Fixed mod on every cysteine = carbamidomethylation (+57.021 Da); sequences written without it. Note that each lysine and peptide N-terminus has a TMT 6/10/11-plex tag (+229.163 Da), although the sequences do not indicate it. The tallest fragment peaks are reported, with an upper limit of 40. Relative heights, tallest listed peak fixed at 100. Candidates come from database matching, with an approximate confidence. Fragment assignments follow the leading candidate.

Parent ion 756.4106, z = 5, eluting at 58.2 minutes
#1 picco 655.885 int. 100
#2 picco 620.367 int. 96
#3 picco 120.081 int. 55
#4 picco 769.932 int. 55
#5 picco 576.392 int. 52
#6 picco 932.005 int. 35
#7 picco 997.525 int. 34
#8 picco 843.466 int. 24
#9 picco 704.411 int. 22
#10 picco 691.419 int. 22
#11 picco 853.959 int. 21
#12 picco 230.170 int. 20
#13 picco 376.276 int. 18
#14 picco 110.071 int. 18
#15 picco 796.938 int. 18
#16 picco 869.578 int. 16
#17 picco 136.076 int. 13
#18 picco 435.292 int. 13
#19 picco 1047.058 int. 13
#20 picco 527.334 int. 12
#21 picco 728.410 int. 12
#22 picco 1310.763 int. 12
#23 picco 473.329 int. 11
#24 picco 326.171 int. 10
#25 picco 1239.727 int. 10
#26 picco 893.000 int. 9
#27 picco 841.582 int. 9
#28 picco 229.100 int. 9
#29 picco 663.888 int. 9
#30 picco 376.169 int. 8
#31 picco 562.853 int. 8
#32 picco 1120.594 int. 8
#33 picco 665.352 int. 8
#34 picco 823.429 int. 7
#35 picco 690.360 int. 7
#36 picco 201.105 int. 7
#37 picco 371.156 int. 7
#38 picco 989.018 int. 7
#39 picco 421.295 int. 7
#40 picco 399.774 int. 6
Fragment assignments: 376.28 -> y1 +K; 576.39 -> y3 +SL; 691.42 -> y4 +N[Deamidated]; 663.89 -> y7(2+) +KYD; 728.41 -> y8(2+) +E; 796.94 -> y9(2+) +H; 853.96 -> y10(2+) +N; 932.01 -> y12(2+) +GV; 997.53 -> y13(2+) +M; 665.35 -> y13(3+); 1047.06 -> y14(2+) +V; 1120.59 -> y15(2+) +F; 823.43 -> y17(3+) +PM; 399.77 -> b5(2+); 869.58 -> b6 +A; 435.29 -> b6(2+); 527.33 -> b8(2+) +PS; 562.85 -> b9(2+) +A; 1239.73 -> b10 +D; 620.37 -> b10(2+); 1310.76 -> b11 +A; 655.89 -> b11(2+); 704.41 -> b12(2+) +P; 769.93 -> b13(2+) +M; 843.47 -> b14(2+) +F; 893.00 -> b15(2+) +V; 989.02 -> y13-NH3(2+); 841.58 -> a6; 201.11 -> internal PM-CO; 229.10 -> internal PM; 371.16 -> internal PSAD; 376.17 -> internal PMF; 110.07 -> imm(H); 120.08 -> imm(F); 136.08 -> imm(Y); 230.17 -> intact tag
Proposed peptide: RVIISAPSADAPMFVMGVNHEKYDN[Deamidated]SLK (99%)
Chemical formula: C160[13C]12H276N39[15N]3O48S2
Theoretical neutral mass: 3777.0202 Da
Bond coverage: 18 of 27
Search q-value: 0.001
Precursor neutral mass: 3777.017 Da

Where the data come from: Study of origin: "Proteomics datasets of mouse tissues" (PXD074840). The specimen is from Mus musculus. Sample details: strain: C57BL/6N; sex: male and female mixed in TMT set. The digesting enzyme was trypsin. Fragment spectra were generated by HCD and measured on Orbitrap Exploris 240.